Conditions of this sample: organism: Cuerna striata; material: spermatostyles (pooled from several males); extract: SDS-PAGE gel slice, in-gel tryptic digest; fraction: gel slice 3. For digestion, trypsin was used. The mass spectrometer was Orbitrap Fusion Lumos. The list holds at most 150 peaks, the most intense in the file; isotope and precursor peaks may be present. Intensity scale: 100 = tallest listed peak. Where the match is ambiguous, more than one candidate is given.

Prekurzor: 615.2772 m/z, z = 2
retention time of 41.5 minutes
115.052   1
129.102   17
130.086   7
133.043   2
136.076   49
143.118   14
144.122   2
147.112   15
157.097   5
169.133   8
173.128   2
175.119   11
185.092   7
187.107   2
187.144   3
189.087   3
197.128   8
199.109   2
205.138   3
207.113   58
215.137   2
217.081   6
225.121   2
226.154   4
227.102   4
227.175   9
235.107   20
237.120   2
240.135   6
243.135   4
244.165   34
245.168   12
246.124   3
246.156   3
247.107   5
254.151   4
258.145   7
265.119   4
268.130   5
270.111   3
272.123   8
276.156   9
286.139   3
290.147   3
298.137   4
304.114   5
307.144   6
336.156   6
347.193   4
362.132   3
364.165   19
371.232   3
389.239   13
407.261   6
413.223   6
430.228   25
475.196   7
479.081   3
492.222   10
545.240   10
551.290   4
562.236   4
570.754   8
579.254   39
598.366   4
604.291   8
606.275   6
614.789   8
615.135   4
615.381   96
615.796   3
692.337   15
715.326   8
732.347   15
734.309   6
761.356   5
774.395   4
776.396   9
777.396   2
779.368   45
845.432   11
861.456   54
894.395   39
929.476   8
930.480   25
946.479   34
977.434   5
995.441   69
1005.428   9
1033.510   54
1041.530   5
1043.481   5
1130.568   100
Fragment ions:
147.112: y1
307.144: y2
364.165: y3
492.222: y4
579.254: y5
692.337: y6
779.368: y7
894.395: y8
995.441: y9
235.107: b2
336.156: b3
129.102: y1-H2O
130.086: y1-NH3
475.196: y4-NH3
761.356: y7-H2O
977.434: y9-H2O
570.754: y10-H2O++
207.113: a2
606.275: p-H2O++
304.114: internal-TDS
133.043: immonium C(cam)
136.076: immonium Y
Leading candidate: AYTDSLSQGC(+57.02)K, near certain
PTMs: carbamidomethylation on C10; Molecular formula: C50H80N14O20S; Theoretical neutral mass: 1228.5394 Da; Measured neutral mass: 1228.540 Da
Likely co-fragmented peptide: VPSTLQQEAEK/2 at m/z 615.32, with b2 197.128, y2 276.156, y3 347.193, y5 604.291, y6 732.347, y7 845.432, y8 946.479, y9 1033.510, y10 1130.568